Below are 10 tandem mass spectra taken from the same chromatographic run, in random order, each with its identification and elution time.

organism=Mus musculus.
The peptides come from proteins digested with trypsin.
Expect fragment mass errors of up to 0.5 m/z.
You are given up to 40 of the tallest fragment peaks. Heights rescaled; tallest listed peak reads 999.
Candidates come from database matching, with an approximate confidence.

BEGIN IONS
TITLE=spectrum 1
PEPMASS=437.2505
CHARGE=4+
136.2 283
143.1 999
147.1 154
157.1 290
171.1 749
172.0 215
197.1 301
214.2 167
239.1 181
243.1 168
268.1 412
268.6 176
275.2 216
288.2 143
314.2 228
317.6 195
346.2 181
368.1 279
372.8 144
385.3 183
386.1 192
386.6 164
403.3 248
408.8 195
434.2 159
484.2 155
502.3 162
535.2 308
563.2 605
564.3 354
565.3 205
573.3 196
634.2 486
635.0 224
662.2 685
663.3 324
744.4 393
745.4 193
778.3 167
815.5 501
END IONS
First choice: GRWYVVGLAGNAVQKK
ID confidence: high
Other contenders: nothing close
Ions assigned: imm Y 136.2; y1 147.1; b2-NH3 197.1; b2 214.2; y2 275.2; y7++ 372.8; y3-H2O 385.3; y3 403.3; y4 502.3; a4 535.2; b4 563.2; y5 573.3; b5 662.2; b5 isotope 663.3; y7 744.4; y7 isotope 745.4; y8 815.5
Eluted at 74.0 min

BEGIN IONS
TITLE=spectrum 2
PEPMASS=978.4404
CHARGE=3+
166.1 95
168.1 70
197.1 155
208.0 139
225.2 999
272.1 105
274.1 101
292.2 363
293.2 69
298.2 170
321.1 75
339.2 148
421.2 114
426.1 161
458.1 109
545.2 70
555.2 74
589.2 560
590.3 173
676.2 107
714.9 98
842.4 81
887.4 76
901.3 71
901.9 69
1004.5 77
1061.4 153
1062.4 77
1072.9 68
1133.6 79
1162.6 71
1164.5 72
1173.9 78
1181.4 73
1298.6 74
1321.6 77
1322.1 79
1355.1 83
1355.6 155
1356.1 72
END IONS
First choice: SHNSFTC[Carbamidomethyl]QVTHEGDTVEKSLSPAEC[Carbamidomethyl]L
ID confidence: high
Other contenders: nothing close
Ions assigned: a2 197.1; b2-NH3 208.0; b2 225.2; y2-H2O 274.1; y2 292.2; b3-H2O 321.1; b3 339.2; y3 421.2; b4 426.1; a5 545.2; b5-H2O 555.2; y5 589.2; y5 isotope 590.3; y6 676.2; b12++ 714.9; b15-H2O++ 842.4; y9 1004.5; b9 1061.4; b9 isotope 1062.4; b19++ 1072.9; y10 1133.6; b10 1162.6; y23++ 1298.6; b24++ 1321.6; y24++ 1355.6
Eluted at 98.7 min

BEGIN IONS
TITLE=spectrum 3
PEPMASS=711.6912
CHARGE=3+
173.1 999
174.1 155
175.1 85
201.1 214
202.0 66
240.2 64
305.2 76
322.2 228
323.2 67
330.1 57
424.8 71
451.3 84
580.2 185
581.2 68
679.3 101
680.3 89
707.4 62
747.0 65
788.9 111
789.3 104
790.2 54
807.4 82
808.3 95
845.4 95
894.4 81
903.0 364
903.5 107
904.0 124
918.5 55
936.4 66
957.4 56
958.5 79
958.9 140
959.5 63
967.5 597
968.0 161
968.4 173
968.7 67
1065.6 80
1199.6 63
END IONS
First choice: SLEDLNRQLEQQVEEFR
ID confidence: high
Other contenders: nothing close
Ions assigned: a2 173.1; y1 175.1; b2 201.1; y2-NH3 305.2; y2 322.2; b3 330.1; y3 451.3; y4 580.2; y4 isotope 581.2; y5 679.3; y12++ 788.9; y6-H2O 789.3; y6-H2O isotope 790.2; y6 807.4; y13++ 845.4; y7-NH3 918.5
Eluted at 125.3 min

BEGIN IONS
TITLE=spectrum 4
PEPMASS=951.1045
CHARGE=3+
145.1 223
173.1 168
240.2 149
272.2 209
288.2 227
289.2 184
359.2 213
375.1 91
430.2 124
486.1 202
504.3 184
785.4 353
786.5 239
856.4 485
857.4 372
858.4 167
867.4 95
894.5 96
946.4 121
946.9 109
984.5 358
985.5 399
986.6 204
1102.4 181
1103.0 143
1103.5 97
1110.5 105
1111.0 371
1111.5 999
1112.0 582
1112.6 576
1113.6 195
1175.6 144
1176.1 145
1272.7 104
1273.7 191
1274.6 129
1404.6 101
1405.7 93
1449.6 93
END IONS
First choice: TADSEKPFEDAQEMC[Carbamidomethyl]KQAGGQLASPR
ID confidence: high
Other contenders: nothing close
Ions assigned: a2 145.1; b2 173.1; y2 272.2; b3 288.2; y3 359.2; b4 375.1; y4 430.2; b5-H2O 486.1; b5 504.3; y8 785.4; y9 856.4; y10 984.5; b10-H2O 1102.4; y20++ 1110.5; y11 1112.6; y11 isotope 1113.6; y12 1272.7; y23-H2O++ 1273.7
Eluted at 87.3 min

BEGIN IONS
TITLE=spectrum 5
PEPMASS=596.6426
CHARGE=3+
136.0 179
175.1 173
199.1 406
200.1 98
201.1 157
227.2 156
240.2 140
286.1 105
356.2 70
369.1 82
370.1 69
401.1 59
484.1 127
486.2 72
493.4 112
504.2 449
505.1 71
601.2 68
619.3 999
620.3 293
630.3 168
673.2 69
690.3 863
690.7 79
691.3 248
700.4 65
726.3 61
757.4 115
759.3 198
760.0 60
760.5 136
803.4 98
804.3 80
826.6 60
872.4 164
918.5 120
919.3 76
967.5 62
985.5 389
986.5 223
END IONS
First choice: LLEKESGIDLADSNQR
ID confidence: high
Other contenders: nothing close
Ions assigned: y1 175.1; a2 199.1; b2 227.2; y2-NH3 286.1; b3 356.2; y4-H2O 486.2; b9++ 493.4; y4 504.2; y4 isotope 505.1; y5-H2O 601.2; y5 619.3; y5 isotope 620.3; y6 690.3; b6 700.4; b7 757.4; y7 803.4; y8 918.5; y8 isotope 919.3; b9-H2O 967.5; b9 985.5; b9 isotope 986.5
Eluted at 69.0 min

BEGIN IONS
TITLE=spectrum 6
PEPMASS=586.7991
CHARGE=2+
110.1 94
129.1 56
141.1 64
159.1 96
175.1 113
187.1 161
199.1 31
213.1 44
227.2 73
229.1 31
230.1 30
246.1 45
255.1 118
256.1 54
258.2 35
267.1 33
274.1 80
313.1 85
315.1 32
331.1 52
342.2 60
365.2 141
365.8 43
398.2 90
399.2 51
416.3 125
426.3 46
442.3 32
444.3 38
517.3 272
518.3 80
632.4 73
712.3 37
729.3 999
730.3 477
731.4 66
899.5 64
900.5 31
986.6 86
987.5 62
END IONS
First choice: GESGLPDSAALR
ID confidence: high
Other contenders: nothing close
Ions assigned: a2 159.1; y1 175.1; b2 187.1; a3 246.1; b3 274.1; b4-H2O 313.1; b4 331.1; y3-NH3 342.2; y7++ 365.2; a5 416.3; b5-H2O 426.3; b5 444.3; y5 517.3; y5 isotope 518.3; y6 632.4; y7-NH3 712.3; y7 729.3; y7 isotope 730.3; y9 899.5; y9 isotope 900.5; y10 986.6; y10 isotope 987.5
Eluted at 64.8 min

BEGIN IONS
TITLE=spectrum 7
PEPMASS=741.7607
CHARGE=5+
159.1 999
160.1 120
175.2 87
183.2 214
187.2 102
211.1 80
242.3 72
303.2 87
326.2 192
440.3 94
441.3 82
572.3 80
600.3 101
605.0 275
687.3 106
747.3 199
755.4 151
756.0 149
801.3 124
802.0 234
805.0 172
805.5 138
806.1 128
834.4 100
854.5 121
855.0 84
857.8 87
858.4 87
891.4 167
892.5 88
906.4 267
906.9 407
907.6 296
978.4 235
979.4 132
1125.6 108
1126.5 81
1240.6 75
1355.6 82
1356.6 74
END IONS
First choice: LKAQWLKDNNLGGAVVWPLDMDDFSGSFC[Carbamidomethyl]HQR
ID confidence: high
Other contenders: nothing close
Ions assigned: imm W 159.1; y1 175.2; b2 242.3; y2 303.2; y3 440.3; y4 600.3; y5 747.3; b14++ 755.4; y13++ 801.3; b15++ 805.0; y6 834.4; b16++ 854.5; y14++ 857.8; y7 891.4; y7 isotope 892.5; y15++ 906.4; y8 978.4; y8 isotope 979.4; y9 1125.6; y9 isotope 1126.5; y10 1240.6; y11 1355.6; y11 isotope 1356.6
Eluted at 127.3 min

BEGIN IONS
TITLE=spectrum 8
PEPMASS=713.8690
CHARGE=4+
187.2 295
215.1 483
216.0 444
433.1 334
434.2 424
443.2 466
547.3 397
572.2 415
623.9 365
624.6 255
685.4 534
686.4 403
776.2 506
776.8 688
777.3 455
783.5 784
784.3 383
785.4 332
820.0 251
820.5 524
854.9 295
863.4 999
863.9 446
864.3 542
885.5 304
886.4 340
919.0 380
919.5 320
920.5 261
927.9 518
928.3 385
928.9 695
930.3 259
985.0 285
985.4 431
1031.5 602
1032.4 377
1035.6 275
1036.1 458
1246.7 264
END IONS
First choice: SQKEVLVTIESSGTFSKTFHVNSGNR
ID confidence: high
Other contenders: nothing close
Ions assigned: y4 433.1; b8++ 443.2; y5 547.3; b5 572.2; y11++ 623.9; b6 685.4; y14++ 776.8; y7 783.5; y15++ 820.0; y16-NH3++ or y16-H2O++ 854.9; y16++ 863.4; b8 885.5; y17++ 927.9; y8 930.3; y9 1031.5; y9 isotope 1032.4; y11 1246.7
Eluted at 93.7 min

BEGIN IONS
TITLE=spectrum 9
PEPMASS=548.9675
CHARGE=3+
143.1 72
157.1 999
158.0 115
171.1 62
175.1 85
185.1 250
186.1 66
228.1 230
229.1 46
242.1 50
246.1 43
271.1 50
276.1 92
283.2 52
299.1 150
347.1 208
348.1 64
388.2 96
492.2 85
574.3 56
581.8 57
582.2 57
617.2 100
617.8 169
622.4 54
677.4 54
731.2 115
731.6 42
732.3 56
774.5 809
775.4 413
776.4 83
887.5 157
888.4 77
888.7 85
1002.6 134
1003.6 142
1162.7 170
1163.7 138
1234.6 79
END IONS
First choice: ALGGLAC[Carbamidomethyl]DLPGKFVAR
ID confidence: high
Other contenders: nothing close
Ions assigned: a2 or y1-H2O 157.1; y1 175.1; b2 185.1; y2-H2O 228.1; b3 242.1; y2 246.1; a4 271.1; b4 299.1; y10+++ or y7++ 388.2; y4 492.2; y10++ 582.2; y11++ 617.8; y6 677.4; y14++ 731.2; y7 774.5; y7 isotope 775.4; y8 887.5; y8 isotope 888.4; y9 1002.6; y10 1162.7; y10 isotope 1163.7
Eluted at 102.6 min

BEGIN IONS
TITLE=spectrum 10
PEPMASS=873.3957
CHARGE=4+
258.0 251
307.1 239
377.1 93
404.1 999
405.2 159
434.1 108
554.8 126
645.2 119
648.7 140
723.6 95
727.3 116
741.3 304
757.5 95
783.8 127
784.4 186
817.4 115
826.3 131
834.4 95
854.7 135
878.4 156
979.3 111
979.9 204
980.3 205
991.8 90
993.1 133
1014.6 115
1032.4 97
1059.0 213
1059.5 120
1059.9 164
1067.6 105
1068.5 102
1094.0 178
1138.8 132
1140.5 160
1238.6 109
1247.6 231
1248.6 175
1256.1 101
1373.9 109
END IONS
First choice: RYNPPIIHQGFQDTSSDC[Carbamidomethyl]C[Carbamidomethyl]FSYATQIPC[Carbamidomethyl]K
ID confidence: high
Other contenders: nothing close
Ions assigned: y2 307.1; y3 404.1; y3 isotope 405.2; b3 434.1; y5 645.2; b6 741.3; b13++ 783.8; y7 817.4; b14++ 834.4; b15++ 878.4; b17++ 979.3; y8 980.3; b18++ 1059.0; y9 1067.6; b19++ 1138.8; b21++ 1256.1
Eluted at 103.6 min